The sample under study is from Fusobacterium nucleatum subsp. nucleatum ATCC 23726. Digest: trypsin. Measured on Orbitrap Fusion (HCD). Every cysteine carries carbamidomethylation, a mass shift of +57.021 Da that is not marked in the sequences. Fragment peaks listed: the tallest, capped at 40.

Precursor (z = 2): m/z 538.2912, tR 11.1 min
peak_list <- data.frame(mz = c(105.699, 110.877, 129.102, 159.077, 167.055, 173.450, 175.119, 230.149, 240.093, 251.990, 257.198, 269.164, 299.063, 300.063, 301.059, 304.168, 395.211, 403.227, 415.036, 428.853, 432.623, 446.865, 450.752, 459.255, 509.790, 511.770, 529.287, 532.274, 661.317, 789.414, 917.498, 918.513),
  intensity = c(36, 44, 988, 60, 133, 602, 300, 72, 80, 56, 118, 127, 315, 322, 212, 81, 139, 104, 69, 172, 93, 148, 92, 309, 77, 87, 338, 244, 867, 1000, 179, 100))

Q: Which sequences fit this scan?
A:
- GTKKEEVER (0.99)

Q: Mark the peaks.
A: b2 at 159.077; y1 at 175.119; int TK at 230.149; int KK at 257.198; b3-H2O at 269.164; y6^2 at 395.211; y3 at 403.227; y7^2 at 459.255; y8^2 at 509.790; precursor-H2O^2 at 529.287; y4 at 532.274; y5 at 661.317; y6 at 789.414; y7 at 917.498

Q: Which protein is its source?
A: Elongation factor Tu (tuf, Q8R603), residues 281 to 289.